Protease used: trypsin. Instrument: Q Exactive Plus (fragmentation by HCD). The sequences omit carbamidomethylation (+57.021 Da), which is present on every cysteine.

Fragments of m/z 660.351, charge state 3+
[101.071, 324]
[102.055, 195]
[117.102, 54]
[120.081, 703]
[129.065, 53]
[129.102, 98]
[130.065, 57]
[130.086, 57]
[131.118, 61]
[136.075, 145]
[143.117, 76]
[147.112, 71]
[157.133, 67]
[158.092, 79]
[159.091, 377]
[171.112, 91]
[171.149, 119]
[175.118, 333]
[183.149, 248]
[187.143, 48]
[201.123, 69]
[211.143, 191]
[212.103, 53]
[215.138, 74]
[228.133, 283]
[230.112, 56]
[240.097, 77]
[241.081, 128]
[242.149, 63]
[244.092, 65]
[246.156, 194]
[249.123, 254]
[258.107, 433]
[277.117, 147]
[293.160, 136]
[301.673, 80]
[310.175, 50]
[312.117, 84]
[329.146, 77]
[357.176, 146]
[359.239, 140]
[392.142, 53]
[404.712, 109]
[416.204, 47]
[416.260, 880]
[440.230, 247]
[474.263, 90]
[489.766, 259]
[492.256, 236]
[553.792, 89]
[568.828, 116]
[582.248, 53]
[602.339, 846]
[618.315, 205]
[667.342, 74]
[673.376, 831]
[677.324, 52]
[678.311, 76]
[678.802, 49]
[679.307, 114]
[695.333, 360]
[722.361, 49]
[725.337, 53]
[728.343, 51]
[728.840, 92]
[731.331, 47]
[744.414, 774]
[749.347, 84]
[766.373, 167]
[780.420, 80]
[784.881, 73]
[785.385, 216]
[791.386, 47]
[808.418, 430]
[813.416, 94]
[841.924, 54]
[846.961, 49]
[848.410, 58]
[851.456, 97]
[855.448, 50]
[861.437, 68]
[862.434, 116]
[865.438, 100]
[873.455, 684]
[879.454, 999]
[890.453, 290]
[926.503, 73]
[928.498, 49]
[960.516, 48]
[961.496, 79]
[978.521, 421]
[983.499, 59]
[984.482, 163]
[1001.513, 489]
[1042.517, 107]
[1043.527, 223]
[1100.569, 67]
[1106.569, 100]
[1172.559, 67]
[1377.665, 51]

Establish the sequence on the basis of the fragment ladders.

For the precursor at m/z 660.351 in charge state 3+, the neutral mass is 1978.031 Da.

y ladder from the C-terminus, baseline water + proton = 19.018:
y1 175.118: +156.100 = R
y2 246.156: +71.038 = A
y3 359.239: +113.083 = L/I
y4 416.260: +57.021 = G
y5 602.339: +186.079 = W
y6 673.376: +71.037 = A
y7 744.414: +71.038 = A
y8 873.455: +129.041 = E
y9 1001.513: +128.058 = Q
From the last y ion to the intact peptide (MH+): 977.53 = a gap that this step does not resolve

We read the b series from the N-terminus, starting from a proton (1.007):
b2 211.143: +210.136 = a gap that may be L/I + P (this step gives no order)
b? 695.333: +484.190 = a gap that this step does not resolve
b? 808.418: +113.085 = L/I
b? 879.454: +71.036 = A
b? 978.521: +99.067 = V

Reading, N- to C-terminus: [210.136][484.190]LAVQEAAWGLAR (unresolved stretches are given as masses). Leu and Ile weigh the same, so both are written L.

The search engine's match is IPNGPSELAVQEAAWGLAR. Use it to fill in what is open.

210.136 = IP (calculated 210.137)
484.190 = NGPSE (calculated 484.192)
Calculated mass 1978.027 Da; observed 1978.031 Da.

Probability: 0.95
Labelled peaks:
* 101.071 = immonium Q
* 102.055 = immonium E
* 143.117 = internal-AV-CO
* 158.092 = y1-NH3
* 159.091 = immonium W
* 171.112 = internal-AV
* 175.118 = y1
* 183.149 = a2
* 211.143 = b2
* 212.103 = internal-PN
* 228.133 = internal-VQ
* 230.112 = internal-QE-CO
* 240.097 = internal-QE-H2O
* 242.149 = internal-GLA
* 246.156 = y2
* 258.107 = internal-QE
* 293.160 = y5-NH3^2
* 301.673 = y5^2
* 329.146 = internal-QEA
* 357.176 = internal-VQE
* 359.239 = y3
* 416.260 = y4
* 492.256 = y9-H2O^2
* 582.248 = internal-PNGPSE
* 602.339 = y5
* 667.342 = a7
* 673.376 = y6
* 677.324 = b7-H2O
* 678.311 = b7-NH3
* 695.333 = b7
* 744.414 = y7
* 780.420 = a8
* 791.386 = b8-NH3
* 808.418 = b8
* 851.456 = a9
* 855.448 = y8-H2O
* 861.437 = b9-H2O
* 862.434 = b9-NH3
* 873.455 = y8
* 879.454 = b9
* 960.516 = b10-H2O
* 961.496 = b10-NH3
* 978.521 = b10
* 983.499 = y9-H2O
* 984.482 = y9-NH3
* 1001.513 = y9